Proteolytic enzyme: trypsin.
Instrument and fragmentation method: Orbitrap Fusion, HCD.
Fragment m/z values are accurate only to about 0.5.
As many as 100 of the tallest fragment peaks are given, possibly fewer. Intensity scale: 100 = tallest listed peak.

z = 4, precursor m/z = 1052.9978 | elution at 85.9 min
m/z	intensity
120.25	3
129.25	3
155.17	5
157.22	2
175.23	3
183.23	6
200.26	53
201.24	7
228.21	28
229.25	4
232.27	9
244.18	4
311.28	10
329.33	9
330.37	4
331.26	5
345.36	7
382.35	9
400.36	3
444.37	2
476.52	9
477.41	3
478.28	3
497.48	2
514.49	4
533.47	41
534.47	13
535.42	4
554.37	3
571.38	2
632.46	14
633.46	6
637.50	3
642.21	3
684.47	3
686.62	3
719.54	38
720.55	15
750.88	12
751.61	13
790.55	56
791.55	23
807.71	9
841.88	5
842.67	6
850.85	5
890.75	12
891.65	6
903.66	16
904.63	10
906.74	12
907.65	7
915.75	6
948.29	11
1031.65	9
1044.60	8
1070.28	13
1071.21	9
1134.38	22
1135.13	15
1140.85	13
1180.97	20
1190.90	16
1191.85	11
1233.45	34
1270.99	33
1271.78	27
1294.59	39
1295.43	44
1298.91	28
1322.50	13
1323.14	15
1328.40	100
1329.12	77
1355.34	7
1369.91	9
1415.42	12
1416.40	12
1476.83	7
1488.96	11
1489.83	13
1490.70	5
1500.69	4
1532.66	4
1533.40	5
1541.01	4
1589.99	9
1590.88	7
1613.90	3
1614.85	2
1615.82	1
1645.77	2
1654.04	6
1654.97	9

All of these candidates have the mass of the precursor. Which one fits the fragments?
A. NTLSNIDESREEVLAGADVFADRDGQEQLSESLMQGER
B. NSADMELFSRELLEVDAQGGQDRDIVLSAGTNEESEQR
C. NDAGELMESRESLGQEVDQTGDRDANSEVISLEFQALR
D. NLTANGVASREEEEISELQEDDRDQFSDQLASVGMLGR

D

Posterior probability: 0.99
Fragment annotation:
- y1, 175.23
- y2, 232.27
- y3, 345.36
- y4, 476.52
- y5, 533.47
- y6, 632.46
- y7, 719.54
- y8, 790.55
- y9, 903.66
- y10, 1031.65
- y16++, 890.75
- y17++, 948.29
- y19++, 1070.28
- y20++, 1134.38
- y21++, 1190.90
- y23++, 1298.91
- y24++, 1355.34
- y31+++, 1180.97
- y34+++, 1270.99
- y35+++, 1294.59
- y36+++, 1328.40
- b2, 228.21
- b3, 329.33
- b4, 400.36
- b5, 514.49
- b6, 571.38
- b13++, 686.62
- b14, 1500.69
- b15, 1613.90
- b15++, 807.71
- b17++, 915.75
- b25++, 1415.42
- b26++, 1488.96
- b28++, 1589.99
- b29++, 1654.04
- b30+++, 1140.85
- y1-H2O, 157.22
- b3-H2O, 311.28
- b4-H2O, 382.35
- b6-NH3, 554.37
- a2, 200.26
- Imm-F, 120.25
- y4 iso1, 477.41
- y5 iso1, 534.47
- y6 iso1, 633.46
- y7 iso1, 720.55
- y8 iso1, 791.55
- y9 iso1, 904.63
- b15 iso1, 1614.85